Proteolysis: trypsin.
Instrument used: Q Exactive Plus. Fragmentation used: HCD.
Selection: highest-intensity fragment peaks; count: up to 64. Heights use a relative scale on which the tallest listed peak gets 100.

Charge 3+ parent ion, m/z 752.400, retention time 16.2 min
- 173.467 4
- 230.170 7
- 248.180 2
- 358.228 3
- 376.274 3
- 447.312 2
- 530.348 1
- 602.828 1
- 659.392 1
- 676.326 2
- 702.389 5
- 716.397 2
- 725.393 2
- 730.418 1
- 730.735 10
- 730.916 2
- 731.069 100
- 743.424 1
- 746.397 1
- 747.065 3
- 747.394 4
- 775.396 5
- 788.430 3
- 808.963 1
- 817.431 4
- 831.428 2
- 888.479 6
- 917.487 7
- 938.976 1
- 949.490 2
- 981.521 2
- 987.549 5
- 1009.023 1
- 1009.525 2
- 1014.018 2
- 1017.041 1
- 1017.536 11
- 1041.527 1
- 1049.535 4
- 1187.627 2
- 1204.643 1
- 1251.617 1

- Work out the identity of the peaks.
  376.274 [y1 +K[TMT6plex]], 447.312 [y2 +A], 949.490 [y14²⁺], 358.228 [b1 +[TMT6plex]-Q], 676.326 [b4 +GC[Carbamidomethyl]T], 775.396 [b5 +V], 888.479 [b6 +I], 987.549 [b7 +V], 702.389 [b10²⁺ +PYR], 831.428 [b12²⁺ +EE], 530.348 [y3-CH4SO], 659.392 [y4-CH4SO], 788.430 [y5-CH4SO], 1204.643 [y8-CH4SO], 1251.617 [y8-NH3], 917.487 [y14-CH4SO²⁺], 731.069 [parent-CH4SO³⁺], 746.397 [parent-H2O³⁺], 230.170 [intact tag]

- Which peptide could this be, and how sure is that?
  [TMT6plex]-QGC[Carbamidomethyl]TVIVPYREEM[Oxidation]AK[TMT6plex] (99%)

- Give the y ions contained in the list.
  y1, y2 and y14.

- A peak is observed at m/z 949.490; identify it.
  The peak at m/z 949.490 is y14²⁺: the last 14 residues (GCTVIVPYREEMAK), charge 2+.

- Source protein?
  NADH dehydrogenase (Ubiquinone)-like protein (CTHT_0048740, G0SB35, Chaetomium thermophilum), residues 73 to 87.

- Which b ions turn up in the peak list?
  b1, b4, b5, b6, b7, b10 and b12.